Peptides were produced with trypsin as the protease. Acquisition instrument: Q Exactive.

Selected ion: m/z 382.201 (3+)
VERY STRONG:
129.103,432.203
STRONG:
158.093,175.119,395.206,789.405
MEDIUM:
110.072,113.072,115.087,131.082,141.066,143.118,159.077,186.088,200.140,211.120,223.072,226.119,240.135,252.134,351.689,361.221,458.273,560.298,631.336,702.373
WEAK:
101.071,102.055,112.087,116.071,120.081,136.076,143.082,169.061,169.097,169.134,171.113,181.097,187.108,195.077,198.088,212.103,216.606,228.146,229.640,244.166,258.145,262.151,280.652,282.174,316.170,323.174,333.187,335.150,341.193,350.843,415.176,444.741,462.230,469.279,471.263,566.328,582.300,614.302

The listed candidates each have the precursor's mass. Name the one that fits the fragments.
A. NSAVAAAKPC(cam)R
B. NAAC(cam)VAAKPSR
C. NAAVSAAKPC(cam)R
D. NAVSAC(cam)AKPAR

Select C (NAAVSAAKPC(cam)R).

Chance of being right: 99%
Annotation: 112.087 imm R-17; 115.087 int AA-28; 131.082 int SA-28; 141.066 int SA-18; 143.082 int AA; 143.118 int AV-28; 158.093 a2; 159.077 int SA; 169.061 b2-17; 169.097 int VS-18; 171.113 int AV; 175.119 y1; 186.088 b2; 187.108 int VS; 200.140 int AK; 216.606 y3^2; 240.135 int AVS-18; 258.145 int AVS; 280.652 y4^2; 316.170 y5^2; 335.150 y2; 351.689 y6^2; 395.206 y7^2; 415.176 y3-17; 432.203 y3; 444.741 y8^2; 560.298 y4; 631.336 y5; 702.373 y6; 789.405 y7